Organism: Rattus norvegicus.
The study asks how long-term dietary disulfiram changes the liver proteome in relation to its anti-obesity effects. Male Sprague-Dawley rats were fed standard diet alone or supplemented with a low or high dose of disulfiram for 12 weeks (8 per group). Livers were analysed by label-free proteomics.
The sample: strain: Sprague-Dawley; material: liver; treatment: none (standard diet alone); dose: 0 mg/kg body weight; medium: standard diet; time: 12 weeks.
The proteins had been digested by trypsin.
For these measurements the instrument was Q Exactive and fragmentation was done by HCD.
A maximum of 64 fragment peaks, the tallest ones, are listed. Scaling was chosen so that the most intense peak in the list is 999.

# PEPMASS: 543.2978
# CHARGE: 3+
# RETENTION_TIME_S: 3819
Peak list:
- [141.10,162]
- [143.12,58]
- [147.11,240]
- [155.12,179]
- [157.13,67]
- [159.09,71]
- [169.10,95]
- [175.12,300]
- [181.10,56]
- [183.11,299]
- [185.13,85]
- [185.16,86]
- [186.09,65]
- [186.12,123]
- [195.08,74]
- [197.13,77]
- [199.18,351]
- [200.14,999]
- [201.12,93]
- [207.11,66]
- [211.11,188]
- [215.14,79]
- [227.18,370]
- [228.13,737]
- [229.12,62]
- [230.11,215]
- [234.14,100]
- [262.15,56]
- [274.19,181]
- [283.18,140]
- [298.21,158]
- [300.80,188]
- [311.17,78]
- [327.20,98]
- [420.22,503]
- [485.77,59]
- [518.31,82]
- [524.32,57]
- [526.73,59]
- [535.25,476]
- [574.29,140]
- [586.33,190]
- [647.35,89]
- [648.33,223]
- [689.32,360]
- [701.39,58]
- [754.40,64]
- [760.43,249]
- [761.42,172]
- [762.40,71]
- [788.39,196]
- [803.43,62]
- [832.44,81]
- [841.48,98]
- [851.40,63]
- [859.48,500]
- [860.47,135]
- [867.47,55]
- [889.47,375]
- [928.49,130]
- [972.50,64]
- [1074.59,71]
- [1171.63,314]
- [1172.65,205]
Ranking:
* NLTQPK(cam)GALLDGTSR [75%]
* none of these [25%]
Observed mass: 1626.872 Da
Identified fragments: y(1) 175.12, y(2) 262.15, y(4) 420.22, y(5) 535.25, y(6) 648.33, y(7) 761.42, y(9) 889.47, y(10) 1074.59, y(11)^2 586.33, b(2) 228.13, b(8) 867.47, b(2)-17 211.11, b(3)-18 311.17, a(2) 200.14, int. AL-28 157.13, int. AL 185.13, int. LT-18 197.13, int. LL-28 199.18, int. LD-28 201.12, int. LT 215.14, int. LL 227.18, int. LD 229.12, int. TQ 230.11, int. PK(cam) 283.18, int. ALL 298.21, int. PK(cam)GAL 524.32